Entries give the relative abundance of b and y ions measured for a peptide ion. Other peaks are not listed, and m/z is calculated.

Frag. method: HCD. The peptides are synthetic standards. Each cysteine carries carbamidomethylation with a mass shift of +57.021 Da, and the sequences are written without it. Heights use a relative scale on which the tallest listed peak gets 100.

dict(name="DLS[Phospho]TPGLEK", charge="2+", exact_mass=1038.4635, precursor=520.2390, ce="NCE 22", peaks={147.113: (7, "y_1+"), 229.118: (55, "b_2+"), 272.160: (2, "y_5++"), 276.155: (8, "y_2+"), 389.239: (1, "y_3+"), 396.117: (9, "b_3+"), 446.261: (5, "y_4+"), 543.314: (55, "y_5+"), 644.361: (20, "y_6+"), 811.360: (100, "y_7+")})

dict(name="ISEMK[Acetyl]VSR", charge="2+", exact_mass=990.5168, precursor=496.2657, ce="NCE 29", peaks={175.119: (7, "y_1+"), 201.123: (24, "b_2+"), 262.151: (16, "y_2+"), 266.166: (2, "y_4++"), 330.166: (5, "b_3+"), 331.686: (6, "y_5++"), 361.219: (21, "y_3+"), 396.208: (2, "y_6++"), 439.724: (4, "y_7++"), 531.325: (20, "y_4+"), 662.365: (40, "y_5+"), 791.408: (59, "y_6+"), 878.440: (100, "y_7+")})

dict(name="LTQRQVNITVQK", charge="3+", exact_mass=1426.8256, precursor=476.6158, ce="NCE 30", peaks={147.113: (18, "y_1+"), 215.139: (18, "b_2+"), 275.171: (27, "y_2+"), 314.182: (7, "b_5++"), 363.716: (2, "b_6++"), 374.240: (17, "y_3+"), 420.738: (8, "b_7++"), 475.287: (41, "y_4+"), 499.299: (8, "b_4+"), 543.325: (12, "y_9++"), 588.372: (21, "y_5+"), 607.354: (72, "y_10++"), 627.357: (22, "b_5+"), 657.878: (100, "y_11++"), 702.414: (24, "y_6+"), 726.426: (11, "b_6+"), 801.483: (2, "y_7+"), 840.469: (27, "b_7+")})

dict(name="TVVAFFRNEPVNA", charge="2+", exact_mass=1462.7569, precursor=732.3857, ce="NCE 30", peaks={201.123: (6, "b_2+"), 204.098: (78, "y_2+"), 300.192: (4, "b_3+"), 303.166: (4, "y_3+"), 371.229: (30, "b_4+"), 400.219: (53, "y_4+"), 518.297: (6, "b_5+"), 529.262: (1, "y_5+"), 532.780: (8, "b_9++"), 581.306: (6, "b_10++"), 665.366: (2, "b_6+"), 799.406: (21, "y_7+"), 821.467: (8, "b_7+"), 935.510: (8, "b_8+"), 946.474: (52, "y_8+"), 1064.552: (85, "b_9+"), 1093.542: (100, "y_9+"), 1161.605: (2, "b_10+"), 1260.674: (49, "b_11+")})

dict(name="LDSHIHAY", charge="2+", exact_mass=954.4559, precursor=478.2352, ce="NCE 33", peaks={182.081: (100, "y_1+"), 229.118: (29, "b_2+"), 253.118: (30, "y_2+"), 320.664: (14, "y_5++"), 352.180: (37, "b_6++"), 364.180: (23, "y_6++"), 387.698: (10, "b_7++"), 390.177: (66, "y_3+"), 421.693: (26, "y_7++"), 453.209: (40, "b_4+"), 503.261: (14, "y_4+"), 566.293: (25, "b_5+"), 640.320: (9, "y_5+"), 703.352: (15, "b_6+"), 727.352: (27, "y_6+"), 774.389: (6, "b_7+"), 842.379: (29, "y_7+")})

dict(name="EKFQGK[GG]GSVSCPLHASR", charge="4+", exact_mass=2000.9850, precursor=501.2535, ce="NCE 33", peaks={175.119: (8, "y_1+"), 195.115: (2, "y_5+++"), 235.627: (16, "y_4++"), 258.145: (6, "b_2+"), 262.151: (7, "y_2+"), 292.169: (1, "y_5++"), 297.156: (5, "b_7+++"), 333.188: (28, "y_3+"), 340.696: (33, "y_6++"), 388.200: (2, "b_10+++"), 405.213: (9, "b_3+"), 420.711: (19, "y_7++"), 464.227: (52, "y_8++"), 470.247: (53, "y_4+"), 471.574: (7, "y_12+++"), 490.581: (2, "y_13+++"), 513.761: (22, "y_9++"), 533.272: (4, "b_4+"), 557.277: (19, "y_10++"), 581.796: (2, "b_10++"), 582.290: (5, "y_15+++"), 583.331: (13, "y_5+"), 585.788: (56, "y_11++"), 624.988: (3, "y_16+++"), 680.384: (100, "y_6+"), 706.857: (4, "y_12++"), 735.368: (7, "y_13++"), 799.397: (2, "y_14++"), 840.414: (17, "y_7+"), 927.447: (33, "y_8+"), 1026.515: (2, "y_9+"), 1170.568: (3, "y_11+")})

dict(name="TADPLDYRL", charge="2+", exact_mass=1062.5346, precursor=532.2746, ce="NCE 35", peaks={132.102: (1, "y_1+"), 173.092: (33, "b_2+"), 288.119: (18, "b_3+"), 288.203: (3, "y_2+"), 388.719: (32, "y_6++"), 446.232: (2, "y_7++"), 451.266: (61, "y_3+"), 566.293: (33, "y_4+"), 679.377: (25, "y_5+"), 776.430: (100, "y_6+"), 891.457: (23, "y_7+"), 962.494: (3, "y_8+")})

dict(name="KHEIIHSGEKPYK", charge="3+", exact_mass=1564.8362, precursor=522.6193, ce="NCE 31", peaks={147.113: (10, "y_1+"), 266.161: (6, "b_2+"), 310.176: (4, "y_2+"), 379.719: (22, "b_6++"), 395.204: (2, "b_3+"), 404.714: (7, "y_7++"), 407.229: (16, "y_3+"), 423.235: (4, "b_7++"), 473.243: (19, "y_8++"), 508.288: (2, "b_4+"), 516.267: (8, "b_9++"), 529.785: (6, "y_9++"), 535.324: (6, "y_4+"), 580.315: (4, "b_10++"), 586.327: (6, "y_10++"), 621.372: (6, "b_5+"), 650.848: (36, "y_11++"), 664.366: (2, "y_5+"), 710.373: (23, "b_12++"), 719.378: (100, "y_12++"), 721.388: (13, "y_6+"), 758.431: (3, "b_6+"), 808.420: (34, "y_7+"), 945.479: (10, "y_8+"), 1031.527: (6, "b_9+"), 1058.563: (5, "y_9+"), 1171.647: (6, "y_10+"), 1300.690: (2, "y_11+")})

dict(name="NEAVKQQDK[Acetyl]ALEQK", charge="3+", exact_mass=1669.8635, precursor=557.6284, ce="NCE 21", peaks={147.113: (1, "y_1+"), 244.093: (27, "b_2+"), 275.171: (2, "y_2+"), 315.130: (9, "b_3+"), 404.214: (2, "y_3+"), 414.198: (4, "b_4+"), 437.237: (1, "y_7++"), 457.222: (1, "b_8++"), 501.267: (1, "y_8++"), 517.298: (3, "y_4+"), 542.275: (2, "b_9++"), 565.296: (1, "y_9++"), 577.794: (2, "b_10++"), 588.335: (6, "y_5+"), 629.344: (22, "y_10++"), 634.336: (2, "b_11++"), 670.352: (3, "b_6+"), 678.878: (33, "y_11++"), 698.857: (2, "b_12++"), 714.396: (100, "y_12++"), 758.441: (3, "y_6+"), 778.918: (5, "y_13++"), 873.468: (2, "y_7+")})

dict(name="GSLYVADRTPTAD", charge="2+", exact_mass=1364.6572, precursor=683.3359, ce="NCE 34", peaks={134.045: (5, "y_1+"), 145.061: (2, "b_2+"), 205.082: (8, "y_2+"), 258.145: (23, "b_3+"), 306.130: (2, "y_3+"), 403.182: (20, "y_4+"), 421.208: (11, "b_4+"), 504.230: (4, "y_5+"), 520.277: (2, "b_5+"), 660.331: (19, "y_6+"), 706.341: (3, "b_7+"), 775.358: (25, "y_7+"), 846.395: (100, "y_8+"), 862.442: (9, "b_8+"), 945.464: (77, "y_9+"), 963.489: (8, "b_9+"), 1108.527: (32, "y_10+"), 1161.590: (3, "b_11+"), 1221.611: (2, "y_11+")})

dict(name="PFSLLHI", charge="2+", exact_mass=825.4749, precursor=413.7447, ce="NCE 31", peaks={132.102: (6, "y_1+"), 245.128: (15, "b_2+"), 269.161: (100, "y_2+"), 332.160: (18, "b_3+"), 348.197: (12, "b_6++"), 382.245: (18, "y_3+"), 445.245: (15, "b_4+"), 495.329: (4, "y_4+"), 558.329: (7, "b_5+"), 582.361: (28, "y_5+"), 729.429: (30, "y_6+")})

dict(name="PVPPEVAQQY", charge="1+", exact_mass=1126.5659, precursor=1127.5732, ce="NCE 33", peaks={197.128: (5, "b_2+"), 294.181: (2, "b_3+"), 310.140: (3, "y_2+"), 520.277: (2, "b_5+"), 619.345: (3, "b_6+"), 690.382: (3, "b_7+"), 818.441: (2, "b_8+"), 834.399: (5, "y_7+"), 931.452: (100, "y_8+"), 946.499: (2, "b_9+")})

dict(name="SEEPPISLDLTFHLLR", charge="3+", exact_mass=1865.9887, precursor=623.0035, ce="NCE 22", peaks={217.082: (34, "b_2+"), 346.124: (17, "b_3+"), 443.177: (1, "b_4+"), 450.277: (1, "y_7++"), 507.790: (2, "y_8++"), 564.332: (3, "y_9++"), 607.848: (8, "y_10++"), 664.390: (1, "y_11++"), 712.917: (20, "y_12++"), 761.443: (100, "y_13++"), 825.964: (28, "y_14++")})